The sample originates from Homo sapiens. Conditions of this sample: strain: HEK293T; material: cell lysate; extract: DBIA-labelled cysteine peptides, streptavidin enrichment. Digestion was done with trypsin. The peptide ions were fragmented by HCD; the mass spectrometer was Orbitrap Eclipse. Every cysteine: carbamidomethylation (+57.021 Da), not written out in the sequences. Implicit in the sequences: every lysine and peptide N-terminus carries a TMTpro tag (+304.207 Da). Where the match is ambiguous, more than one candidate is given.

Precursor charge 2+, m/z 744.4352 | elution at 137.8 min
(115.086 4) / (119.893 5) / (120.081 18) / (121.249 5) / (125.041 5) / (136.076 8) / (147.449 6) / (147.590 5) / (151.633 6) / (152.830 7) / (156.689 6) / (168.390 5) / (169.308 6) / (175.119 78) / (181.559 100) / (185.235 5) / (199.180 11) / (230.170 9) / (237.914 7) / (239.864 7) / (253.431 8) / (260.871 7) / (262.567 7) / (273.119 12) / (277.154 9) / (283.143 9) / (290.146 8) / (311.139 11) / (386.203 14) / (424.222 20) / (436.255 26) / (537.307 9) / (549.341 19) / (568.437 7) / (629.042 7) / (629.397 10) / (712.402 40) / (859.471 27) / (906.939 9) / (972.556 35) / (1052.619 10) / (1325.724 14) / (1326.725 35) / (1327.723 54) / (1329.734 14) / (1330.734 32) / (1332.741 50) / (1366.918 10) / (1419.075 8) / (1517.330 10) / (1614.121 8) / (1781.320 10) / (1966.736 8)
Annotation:
* 175.119 = y1 +R
* 290.146 = y2 +D
* 629.397 = y5 +LLL
* 1052.619 = y8 +IYF
* 436.255 = b1 +M
* 549.341 = b2 +I
* 712.402 = b3 +Y
* 859.471 = b4 +F
* 972.556 = b5 +L
* 273.119 = y2-NH3
* 386.203 = y3-NH3
* 424.222 = int(IYF)
* 537.307 = int(IYFL)
* 120.081 = immonium F
* 136.076 = immonium Y
Likeliest peptide: MIYFLLLDR
Posterior probability: 0.99
Share of listed intensity explained: 39%
Bonds covered: 7 of 8
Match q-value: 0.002
From protein: Serine/threonine-protein kinase BRSK2 (BRSK2, Q8IWQ3)
Precursor neutral mass: 1486.856 Da
Order taken from the database: none